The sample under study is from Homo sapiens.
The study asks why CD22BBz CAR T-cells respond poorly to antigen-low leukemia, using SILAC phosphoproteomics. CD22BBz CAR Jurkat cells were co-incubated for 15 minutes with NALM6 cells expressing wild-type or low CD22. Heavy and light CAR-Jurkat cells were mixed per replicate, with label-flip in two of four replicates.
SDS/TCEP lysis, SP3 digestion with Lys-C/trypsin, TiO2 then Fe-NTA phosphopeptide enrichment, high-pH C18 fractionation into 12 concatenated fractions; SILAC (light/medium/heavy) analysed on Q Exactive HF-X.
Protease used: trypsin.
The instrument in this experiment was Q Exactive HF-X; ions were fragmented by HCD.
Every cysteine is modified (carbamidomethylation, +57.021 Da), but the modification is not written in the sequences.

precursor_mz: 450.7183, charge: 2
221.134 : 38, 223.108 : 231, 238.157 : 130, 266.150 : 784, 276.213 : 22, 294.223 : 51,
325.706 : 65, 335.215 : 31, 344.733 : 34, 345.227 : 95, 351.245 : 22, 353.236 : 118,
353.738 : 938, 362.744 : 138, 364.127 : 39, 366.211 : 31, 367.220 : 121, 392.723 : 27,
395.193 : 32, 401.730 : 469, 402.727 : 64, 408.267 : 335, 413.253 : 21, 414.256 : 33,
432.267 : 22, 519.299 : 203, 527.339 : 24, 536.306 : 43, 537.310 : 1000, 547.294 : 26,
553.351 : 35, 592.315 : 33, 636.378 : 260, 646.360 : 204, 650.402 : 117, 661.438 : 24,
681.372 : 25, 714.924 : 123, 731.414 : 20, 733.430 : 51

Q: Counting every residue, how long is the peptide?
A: It has 8 residues.

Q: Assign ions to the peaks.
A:
351.245 → y3 +LGR[Label:13C(6)]
408.267 → y4 +G
537.310 → y5 +E
636.378 → y6 +V
733.430 → y7 +P
367.220 → y7^2+
364.127 → b3 +S[Phospho]PV
221.134 → y2-17
519.299 → y5-18
266.150 → b3-98
395.193 → b4-98
401.730 → prec-98^2+

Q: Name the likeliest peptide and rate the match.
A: S[Phospho]PVEGLGR[Label:13C(6)], probability 99%

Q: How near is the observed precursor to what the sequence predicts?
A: The calculated m/z comes out at 450.7177, for an error of +1.2 ppm.

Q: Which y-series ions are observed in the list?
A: y3, y4, y5, y6 and y7.